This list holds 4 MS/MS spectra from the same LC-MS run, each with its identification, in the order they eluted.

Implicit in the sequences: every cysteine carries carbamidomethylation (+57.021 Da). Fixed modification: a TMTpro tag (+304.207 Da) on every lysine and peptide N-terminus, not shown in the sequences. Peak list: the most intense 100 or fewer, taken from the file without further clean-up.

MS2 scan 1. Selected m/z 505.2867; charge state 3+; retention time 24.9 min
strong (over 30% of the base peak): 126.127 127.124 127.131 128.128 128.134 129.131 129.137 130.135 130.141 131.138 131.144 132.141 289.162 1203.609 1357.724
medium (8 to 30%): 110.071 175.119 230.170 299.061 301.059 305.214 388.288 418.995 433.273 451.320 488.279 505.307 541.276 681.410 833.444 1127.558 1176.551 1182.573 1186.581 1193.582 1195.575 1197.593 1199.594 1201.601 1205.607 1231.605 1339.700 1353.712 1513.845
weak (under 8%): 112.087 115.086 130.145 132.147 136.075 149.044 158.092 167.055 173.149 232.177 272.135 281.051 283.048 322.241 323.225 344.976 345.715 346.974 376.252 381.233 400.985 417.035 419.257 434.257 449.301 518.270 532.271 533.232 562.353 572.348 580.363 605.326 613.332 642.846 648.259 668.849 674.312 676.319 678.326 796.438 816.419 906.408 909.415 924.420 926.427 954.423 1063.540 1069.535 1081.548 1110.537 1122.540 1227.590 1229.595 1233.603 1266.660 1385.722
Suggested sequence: QREDTEK, fairly high, 90%
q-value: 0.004 | Neutral mass: 1512.838 Da
Assigned peaks: 112.087 R-NH3 immonium; 126.127 reporter ion; 127.124 reporter ion; 127.131 reporter ion; 128.128 reporter ion; 128.134 reporter ion; 129.131 reporter ion; 129.137 reporter ion; 130.135 reporter ion; 130.141 reporter ion; 130.145 reporter ion; 131.138 reporter ion; 131.144 reporter ion; 132.141 reporter ion; 132.147 reporter ion; 305.214 whole tag; 433.273 b1; 451.320 y1; 532.271 b6++; 562.353 y2-H2O; 572.348 b2-NH3; 580.363 y2; 681.410 y3; 796.438 y4; 816.419 b4-NH3; 833.444 b4; 1063.540 b6; 1513.845 prec

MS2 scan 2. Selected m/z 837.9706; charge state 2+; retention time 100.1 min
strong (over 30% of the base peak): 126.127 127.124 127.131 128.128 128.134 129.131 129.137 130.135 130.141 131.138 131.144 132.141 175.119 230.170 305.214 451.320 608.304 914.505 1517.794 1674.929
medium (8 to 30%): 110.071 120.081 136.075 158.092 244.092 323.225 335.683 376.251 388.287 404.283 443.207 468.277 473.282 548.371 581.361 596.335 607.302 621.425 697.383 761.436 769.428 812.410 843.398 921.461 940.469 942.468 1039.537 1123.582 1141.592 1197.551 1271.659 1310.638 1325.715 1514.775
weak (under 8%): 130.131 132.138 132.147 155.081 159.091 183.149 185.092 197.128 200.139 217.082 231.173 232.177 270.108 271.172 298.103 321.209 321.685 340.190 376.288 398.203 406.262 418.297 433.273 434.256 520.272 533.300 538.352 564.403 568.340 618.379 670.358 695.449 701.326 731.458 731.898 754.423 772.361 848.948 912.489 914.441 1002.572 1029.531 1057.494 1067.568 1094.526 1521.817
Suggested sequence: VLEDVAAAEQGLR, high, 99%
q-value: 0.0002 | Neutral mass: 1673.927 Da
Assigned peaks: 126.127 reporter ion; 127.124 reporter ion; 127.131 reporter ion; 128.128 reporter ion; 128.134 reporter ion; 129.131 reporter ion; 129.137 reporter ion; 130.131 reporter ion; 130.135 reporter ion; 130.141 reporter ion; 131.138 reporter ion; 131.144 reporter ion; 132.138 reporter ion; 132.141 reporter ion; 132.147 reporter ion; 158.092 y1-NH3; 175.119 y1; 305.214 whole tag; 376.288 a1; 404.283 b1; 473.282 y4; 761.436 b4; 914.505 y9; 1002.572 b7; 1029.531 y10; 1271.659 y12; 1674.929 prec

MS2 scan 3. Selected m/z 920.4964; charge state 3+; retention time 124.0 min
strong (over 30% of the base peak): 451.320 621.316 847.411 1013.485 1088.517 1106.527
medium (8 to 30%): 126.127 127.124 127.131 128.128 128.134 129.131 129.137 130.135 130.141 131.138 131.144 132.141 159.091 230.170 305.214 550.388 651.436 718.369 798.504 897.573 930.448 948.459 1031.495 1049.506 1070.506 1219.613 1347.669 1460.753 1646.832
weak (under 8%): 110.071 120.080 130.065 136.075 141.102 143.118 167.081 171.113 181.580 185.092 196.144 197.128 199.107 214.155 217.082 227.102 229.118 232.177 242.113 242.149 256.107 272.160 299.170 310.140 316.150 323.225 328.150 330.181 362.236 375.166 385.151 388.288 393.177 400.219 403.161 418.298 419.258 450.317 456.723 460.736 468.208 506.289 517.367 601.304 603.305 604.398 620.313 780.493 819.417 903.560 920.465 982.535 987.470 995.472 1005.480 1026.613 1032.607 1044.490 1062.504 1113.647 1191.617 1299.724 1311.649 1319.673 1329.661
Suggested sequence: GGSDPETTGIQIWSEVFTVK, high, 99%
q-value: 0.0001 | Neutral mass: 2758.467 Da
Assigned peaks: 120.080 F immonium; 126.127 reporter ion; 127.124 reporter ion; 127.131 reporter ion; 128.128 reporter ion; 128.134 reporter ion; 129.131 reporter ion; 129.137 reporter ion; 130.135 reporter ion; 130.141 reporter ion; 131.138 reporter ion; 131.144 reporter ion; 132.141 reporter ion; 143.118 int GI-CO; 159.091 W immonium; 171.113 int GI; 199.107 int PE-CO; 214.155 int IQ-CO; 217.082 int SE; 227.102 int PE; 229.118 int EV; 242.149 int IQ; 272.160 int TGI; 299.170 int GIQ; 305.214 whole tag; 310.140 int PET-H2O; 316.150 int SEV; 328.150 int PET; 362.236 b1; 385.151 int WSE-H2O; 400.219 int TGIQ; 403.161 int WSE; 419.258 b2; 451.320 y1; 506.289 b3; 550.388 y2; 603.305 b4-H2O; 621.316 b4; 651.436 y3; 718.369 b5; 780.493 y4-H2O; 798.504 y4; 819.417 a6; 847.411 b6; 897.573 y5; 920.465 a7; 930.448 b7-H2O; 948.459 b7; 1026.613 y6; 1031.495 b8-H2O; 1049.506 b8; 1088.517 b9-H2O; 1106.527 b9; 1113.647 y7; 1191.617 a10; 1219.613 b10; 1299.724 y8; 1319.673 a11; 1329.661 b11-H2O; 1347.669 b11; 1460.753 b12; 1646.832 b13

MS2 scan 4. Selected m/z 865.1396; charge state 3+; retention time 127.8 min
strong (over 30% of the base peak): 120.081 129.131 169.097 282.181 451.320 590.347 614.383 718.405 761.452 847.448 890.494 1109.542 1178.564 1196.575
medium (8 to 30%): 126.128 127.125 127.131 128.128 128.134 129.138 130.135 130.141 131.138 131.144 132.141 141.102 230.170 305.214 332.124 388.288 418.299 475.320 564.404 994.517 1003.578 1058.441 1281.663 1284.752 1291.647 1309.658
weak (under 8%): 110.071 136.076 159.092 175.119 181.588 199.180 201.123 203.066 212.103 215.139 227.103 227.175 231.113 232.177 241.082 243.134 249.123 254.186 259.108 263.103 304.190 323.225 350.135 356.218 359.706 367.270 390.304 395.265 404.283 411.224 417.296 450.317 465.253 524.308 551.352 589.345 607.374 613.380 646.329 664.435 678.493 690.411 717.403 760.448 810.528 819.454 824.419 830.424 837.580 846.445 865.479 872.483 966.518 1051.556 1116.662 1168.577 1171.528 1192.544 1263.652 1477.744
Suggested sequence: IGDQEFDSLPALLEFYK, high, 99%
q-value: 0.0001 | Neutral mass: 2592.397 Da
Assigned peaks: 120.081 F immonium; 126.128 reporter ion; 127.125 reporter ion; 127.131 reporter ion; 128.128 reporter ion; 128.134 reporter ion; 129.131 reporter ion; 129.138 reporter ion; 130.135 reporter ion; 130.141 reporter ion; 131.138 reporter ion; 131.144 reporter ion; 132.141 reporter ion; 136.076 Y immonium; 141.102 int PA-CO; 169.097 int PA; 199.180 int LL-CO; 201.123 int SL; 203.066 int DS; 215.139 int LE-CO; 227.175 int LL; 243.134 int LE; 263.103 int FD; 282.181 int LPA; 305.214 whole tag; 332.124 int FDS-H2O; 350.135 int FDS; 356.218 int LLE; 390.304 a1; 395.265 int LPAL; 418.299 b1; 451.320 y1; 475.320 b2; 524.308 int PALLE; 590.347 b3; 614.383 y2; 690.411 y9-H2O++; 718.405 b4; 761.452 y3; 819.454 a5; 830.424 b5-NH3; 847.448 b5; 872.483 y4-H2O; 890.494 y4; 966.518 a6; 994.517 b6; 1003.578 y5; 1109.542 b7; 1116.662 y6; 1168.577 a8; 1178.564 b8-H2O; 1196.575 b8; 1281.663 a9; 1284.752 y8; 1291.647 b9-H2O; 1309.658 b9; 1477.744 b11

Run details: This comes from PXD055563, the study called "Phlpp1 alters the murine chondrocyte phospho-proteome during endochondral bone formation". The sample is from Mus musculus. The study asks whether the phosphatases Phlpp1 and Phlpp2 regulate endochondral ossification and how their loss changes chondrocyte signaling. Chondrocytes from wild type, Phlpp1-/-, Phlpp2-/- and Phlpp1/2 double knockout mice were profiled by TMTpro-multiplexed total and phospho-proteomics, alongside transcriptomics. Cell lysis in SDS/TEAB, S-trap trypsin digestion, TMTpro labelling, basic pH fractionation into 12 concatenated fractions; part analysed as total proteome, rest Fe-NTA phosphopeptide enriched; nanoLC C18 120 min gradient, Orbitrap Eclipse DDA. The sample: material: chondrocytes; extract: total protein (unenriched); fraction: 07. The proteins underwent trypsin digestion.